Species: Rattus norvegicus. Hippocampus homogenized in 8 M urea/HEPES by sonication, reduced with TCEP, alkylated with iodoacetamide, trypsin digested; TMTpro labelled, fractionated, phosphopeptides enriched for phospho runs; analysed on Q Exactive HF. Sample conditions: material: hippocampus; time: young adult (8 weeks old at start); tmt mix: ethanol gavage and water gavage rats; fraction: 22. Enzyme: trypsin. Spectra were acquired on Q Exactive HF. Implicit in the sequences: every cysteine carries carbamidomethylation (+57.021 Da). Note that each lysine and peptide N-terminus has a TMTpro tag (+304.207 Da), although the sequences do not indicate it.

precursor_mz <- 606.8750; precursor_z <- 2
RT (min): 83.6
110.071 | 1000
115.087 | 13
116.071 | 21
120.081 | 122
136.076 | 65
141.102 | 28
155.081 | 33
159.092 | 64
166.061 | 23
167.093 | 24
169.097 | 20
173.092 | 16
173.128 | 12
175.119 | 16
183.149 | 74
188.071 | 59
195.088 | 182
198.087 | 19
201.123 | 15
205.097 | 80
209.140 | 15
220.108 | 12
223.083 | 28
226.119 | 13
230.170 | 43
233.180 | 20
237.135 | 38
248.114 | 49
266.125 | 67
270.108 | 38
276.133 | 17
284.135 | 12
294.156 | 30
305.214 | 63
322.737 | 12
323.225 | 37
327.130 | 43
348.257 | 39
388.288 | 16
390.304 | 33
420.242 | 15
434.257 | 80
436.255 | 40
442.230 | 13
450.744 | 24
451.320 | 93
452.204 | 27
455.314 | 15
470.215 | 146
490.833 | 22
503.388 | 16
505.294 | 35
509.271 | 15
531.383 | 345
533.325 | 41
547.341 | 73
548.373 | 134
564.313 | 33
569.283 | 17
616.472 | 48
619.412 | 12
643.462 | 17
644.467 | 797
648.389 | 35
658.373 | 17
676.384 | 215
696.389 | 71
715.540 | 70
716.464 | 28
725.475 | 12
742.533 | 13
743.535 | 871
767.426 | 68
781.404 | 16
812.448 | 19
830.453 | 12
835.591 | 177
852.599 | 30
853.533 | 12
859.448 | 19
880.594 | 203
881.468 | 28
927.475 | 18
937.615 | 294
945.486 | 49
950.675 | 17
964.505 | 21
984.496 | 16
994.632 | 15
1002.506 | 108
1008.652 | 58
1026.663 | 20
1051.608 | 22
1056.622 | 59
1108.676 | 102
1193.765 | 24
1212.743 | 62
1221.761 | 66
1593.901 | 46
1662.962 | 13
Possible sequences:
* LLLVHGAW [98%]
Mods: only the fixed ones
Chemical formula: C53[13C]7H94N12[15N]2O12
Calculated monoisotopic mass: 1211.7351 Da
Mass error: +0.3 ppm
Matched intensity: 61%
Bonds covered: 6 of 7
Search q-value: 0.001
Termini: one end was not made by the enzyme
Assignments:
- 110.071: H immonium
- 159.092: W immonium
- 167.093: internal HG-CO
- 195.088: internal HG
- 205.097: y1
- 209.140: internal VH-CO
- 237.135: internal VH
- 266.125: internal HGA
- 276.133: y2
- 294.156: internal VHG
- 305.214: whole tag
- 390.304: a1
- 452.204: y4-H2O
- 470.215: y4
- 503.388: a2
- 531.383: b2
- 569.283: y5
- 616.472: a3
- 644.467: b3
- 715.540: a4
- 743.535: b4
- 852.599: a5
- 880.594: b5
- 937.615: b6
- 1008.652: b7
- 1212.743: parent